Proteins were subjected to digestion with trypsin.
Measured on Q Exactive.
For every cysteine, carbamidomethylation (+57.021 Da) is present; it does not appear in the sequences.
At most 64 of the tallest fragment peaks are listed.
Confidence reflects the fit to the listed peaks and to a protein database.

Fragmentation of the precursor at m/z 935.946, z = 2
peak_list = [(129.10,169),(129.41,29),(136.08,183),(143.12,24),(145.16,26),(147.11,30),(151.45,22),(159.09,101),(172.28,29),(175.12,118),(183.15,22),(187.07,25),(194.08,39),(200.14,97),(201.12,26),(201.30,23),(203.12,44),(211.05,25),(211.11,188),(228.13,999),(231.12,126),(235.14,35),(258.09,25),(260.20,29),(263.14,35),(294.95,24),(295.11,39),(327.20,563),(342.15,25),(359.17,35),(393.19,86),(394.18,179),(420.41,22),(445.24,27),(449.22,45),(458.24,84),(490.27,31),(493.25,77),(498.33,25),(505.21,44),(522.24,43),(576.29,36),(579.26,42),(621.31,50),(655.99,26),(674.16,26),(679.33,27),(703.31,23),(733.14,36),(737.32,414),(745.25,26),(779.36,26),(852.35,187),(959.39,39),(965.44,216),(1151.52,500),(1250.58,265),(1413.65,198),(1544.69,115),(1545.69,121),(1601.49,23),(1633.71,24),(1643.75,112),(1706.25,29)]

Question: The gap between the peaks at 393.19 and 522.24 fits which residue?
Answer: Measured gap 129.05 versus residue mass 129.04: a match to glutamate (E).

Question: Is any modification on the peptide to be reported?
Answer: No, nothing to report.

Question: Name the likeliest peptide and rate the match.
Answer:
- VQVMYVWIDGTGESMR (confidence 99%)

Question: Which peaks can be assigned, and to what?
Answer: 136.08: imm Y; 159.09: imm W; 175.12: y1+; 187.07: int GE; 200.14: a2+; 203.12: int VM-CO; 211.11: b2-NH3+; 228.13: b2+; 231.12: int VM; 235.14: int YV-CO; 263.14: int YV; 295.11: int MY; 327.20: b3+; 359.17: int QVM; 393.19: y3+; 394.18: int VMY; 449.22: int YVW; 458.24: b4+; 493.25: int VMYV; 505.21: y4-NH3+; 522.24: y4+; 579.26: y5+; 621.31: b5+; 737.32: y7+; 852.35: y8+; 965.44: y9+; 1151.52: y10+; 1250.58: y11+; 1413.65: y12+; 1544.69: y13+; 1545.69: y13+ 13C; 1643.75: y14+

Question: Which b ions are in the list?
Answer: b2, b3, b4 and b5.

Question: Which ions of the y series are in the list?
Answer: y1, y3, y4, y5, y7, y8, y9, y10, y11, y12, y13 and y14.

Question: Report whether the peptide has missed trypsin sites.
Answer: Zero missed sites.